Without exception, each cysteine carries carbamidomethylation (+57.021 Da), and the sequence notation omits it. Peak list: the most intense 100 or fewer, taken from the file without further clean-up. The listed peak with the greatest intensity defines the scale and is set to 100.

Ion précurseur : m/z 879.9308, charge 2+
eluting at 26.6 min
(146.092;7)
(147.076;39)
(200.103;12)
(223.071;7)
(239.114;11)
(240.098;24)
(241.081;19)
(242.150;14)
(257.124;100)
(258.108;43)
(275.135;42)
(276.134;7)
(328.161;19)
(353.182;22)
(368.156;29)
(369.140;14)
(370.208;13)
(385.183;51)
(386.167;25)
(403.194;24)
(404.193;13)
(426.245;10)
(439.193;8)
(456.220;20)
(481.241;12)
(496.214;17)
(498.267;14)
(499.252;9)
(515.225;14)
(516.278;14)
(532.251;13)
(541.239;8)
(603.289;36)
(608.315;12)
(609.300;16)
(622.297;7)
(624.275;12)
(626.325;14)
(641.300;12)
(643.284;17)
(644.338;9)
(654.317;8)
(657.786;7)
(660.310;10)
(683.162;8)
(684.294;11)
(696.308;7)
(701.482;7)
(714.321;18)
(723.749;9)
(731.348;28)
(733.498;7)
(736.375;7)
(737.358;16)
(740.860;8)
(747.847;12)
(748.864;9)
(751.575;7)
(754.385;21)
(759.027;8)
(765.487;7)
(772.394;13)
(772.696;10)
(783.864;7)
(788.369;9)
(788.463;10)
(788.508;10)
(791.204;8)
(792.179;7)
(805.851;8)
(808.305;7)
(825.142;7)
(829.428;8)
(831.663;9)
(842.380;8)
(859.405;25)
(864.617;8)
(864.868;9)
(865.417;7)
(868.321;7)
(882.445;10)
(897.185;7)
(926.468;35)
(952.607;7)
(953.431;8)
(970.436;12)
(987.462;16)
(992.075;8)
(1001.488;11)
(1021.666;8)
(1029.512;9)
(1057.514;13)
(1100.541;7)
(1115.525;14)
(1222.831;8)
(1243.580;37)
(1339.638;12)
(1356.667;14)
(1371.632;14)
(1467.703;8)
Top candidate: AQQQFQQQQQLQQQ [almost certain]
Elemental formula: C73H115N25O26
Precursor error: +1.4 ppm
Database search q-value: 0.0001
From protein: non-specific serine/threonine protein kinase (TGME49_253440, S8FAN7)
Location: 1750-1763
Taxon: Toxoplasma gondii
Order taken from the database: A1-Q2
Peak identities: y1 147.08, y2 275.14, y3 403.19, y4 516.28, y5 644.34, y6 772.39, b2 200.10, b3 328.16, b4 456.22, b5 603.29, b6 731.35, b7 859.41, b8 987.46, b9 1115.53, b10 1243.58, b11 1356.67, y2-H2O 257.12, y2-NH3 258.11, y3-H2O 385.18, y3-NH3 386.17, y4-H2O 498.27, y4-NH3 499.25, b4-NH3 439.19, b6-NH3 714.32, b7-NH3 842.38, b8-NH3 970.44, b11-NH3 1339.64, b12-NH3 1467.70, internal QQL 370.21, internal QQF 404.19, internal QQQF 532.25

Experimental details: The sample was taken from Toxoplasma gondii ME49. Conditions of this sample: extract: streptavidin enrichment of biotinylated proteins, in-gel tryptic digest. The proteins were cleaved with trypsin.